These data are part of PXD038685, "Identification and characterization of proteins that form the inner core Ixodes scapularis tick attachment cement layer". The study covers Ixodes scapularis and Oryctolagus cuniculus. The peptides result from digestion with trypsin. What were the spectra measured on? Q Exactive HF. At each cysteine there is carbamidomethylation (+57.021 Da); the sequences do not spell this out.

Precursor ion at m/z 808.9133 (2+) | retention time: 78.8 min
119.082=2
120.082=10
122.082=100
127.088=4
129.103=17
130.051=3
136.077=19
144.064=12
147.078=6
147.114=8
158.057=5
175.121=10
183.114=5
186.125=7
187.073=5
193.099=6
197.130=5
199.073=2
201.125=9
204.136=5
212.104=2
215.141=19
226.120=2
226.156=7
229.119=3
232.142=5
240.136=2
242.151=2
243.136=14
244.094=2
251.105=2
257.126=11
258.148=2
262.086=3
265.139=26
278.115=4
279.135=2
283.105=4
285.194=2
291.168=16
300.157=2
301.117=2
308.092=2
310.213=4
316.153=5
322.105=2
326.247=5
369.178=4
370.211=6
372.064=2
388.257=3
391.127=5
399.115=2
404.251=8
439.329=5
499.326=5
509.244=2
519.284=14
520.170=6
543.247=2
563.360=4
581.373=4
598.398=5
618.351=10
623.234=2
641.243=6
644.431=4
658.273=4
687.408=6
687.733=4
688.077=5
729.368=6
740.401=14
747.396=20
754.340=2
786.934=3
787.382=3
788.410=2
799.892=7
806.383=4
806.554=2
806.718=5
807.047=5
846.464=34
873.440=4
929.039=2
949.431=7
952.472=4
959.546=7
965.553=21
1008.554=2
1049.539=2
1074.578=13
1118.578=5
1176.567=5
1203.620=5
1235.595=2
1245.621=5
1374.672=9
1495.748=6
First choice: LEGNEDIVEVDISGK (confidence 99%)
Calculated monoisotopic mass: 1615.7941 Da; Explained intensity: 31%; Backbone bonds with an ion: 13 of 14; Stretches of unproven order: L1-E2
Peak identities: y1 = 147.114; y2 = 204.136; y3 = 291.168; y4 = 404.251; y5 = 519.284; y6 = 618.351; y7 = 747.396; y8 = 846.464; y9 = 959.546; y10 = 1074.578; y11 = 1203.620; b2 = 243.136; b3 = 300.157; b5 = 543.247; b6 = 658.273; y1-H2O = 129.103; y2-H2O = 186.125; b6-NH3 = 641.243; a2 = 215.141; internal ISG-H2O = 240.136; internal ISG = 258.148; internal EGN-H2O = 283.105; internal EGN = 301.117; internal DIS = 316.153